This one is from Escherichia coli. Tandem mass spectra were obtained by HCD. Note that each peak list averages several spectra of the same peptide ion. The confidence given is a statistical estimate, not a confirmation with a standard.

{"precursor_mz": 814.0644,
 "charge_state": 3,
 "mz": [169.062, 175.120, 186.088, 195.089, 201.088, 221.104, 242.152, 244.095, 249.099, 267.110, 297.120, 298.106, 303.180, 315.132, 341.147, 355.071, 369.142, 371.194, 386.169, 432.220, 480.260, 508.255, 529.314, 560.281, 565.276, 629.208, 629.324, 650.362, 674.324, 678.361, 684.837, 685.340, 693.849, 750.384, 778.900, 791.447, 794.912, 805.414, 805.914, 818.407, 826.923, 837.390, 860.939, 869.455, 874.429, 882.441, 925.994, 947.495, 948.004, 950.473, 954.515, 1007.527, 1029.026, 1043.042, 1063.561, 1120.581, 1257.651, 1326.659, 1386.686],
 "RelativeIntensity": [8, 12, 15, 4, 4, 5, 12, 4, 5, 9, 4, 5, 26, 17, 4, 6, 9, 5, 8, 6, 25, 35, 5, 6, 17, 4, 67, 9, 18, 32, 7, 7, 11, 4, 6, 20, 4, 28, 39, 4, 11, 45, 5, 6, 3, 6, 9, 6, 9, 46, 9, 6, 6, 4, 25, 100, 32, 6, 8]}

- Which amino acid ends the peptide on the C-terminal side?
  Residue: arginine (R).

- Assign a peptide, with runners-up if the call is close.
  {"E[-18.0106]GTAGC[+57.0215]VRAGIEHGLLYNQEQR": "99%"}

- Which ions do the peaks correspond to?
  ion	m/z
y1	175.120
y2	303.180
y3	432.220
y4	560.281
y5	674.324
y6	837.390
y7	950.473
y8	1063.561
y9	1120.581
y10	1257.651
y10 2+	629.324
y11	1386.686
y11 2+	693.849
y12 2+	750.384
y13 2+	778.900
b2	169.062
b4	341.147
y11-H2O 2+	684.837
y11-NH3 2+	685.340
y14-H2O 2+	805.414
int. HG	195.089
int. AGI	242.152
int. EH-H2O	249.099
int. EH	267.110
int. AGIE	371.194
int. QEQ	386.169
y14-H2O 2+ iso1	805.914

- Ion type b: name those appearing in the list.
  b2 and b4.

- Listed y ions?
  y1, y2, y3, y4, y5, y6, y7, y8, y9, y10, y11, y12 and y13.

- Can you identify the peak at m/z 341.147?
  m/z 341.147 is labelled b4, which refers to the first 4 residues (EGTA), charge 1+.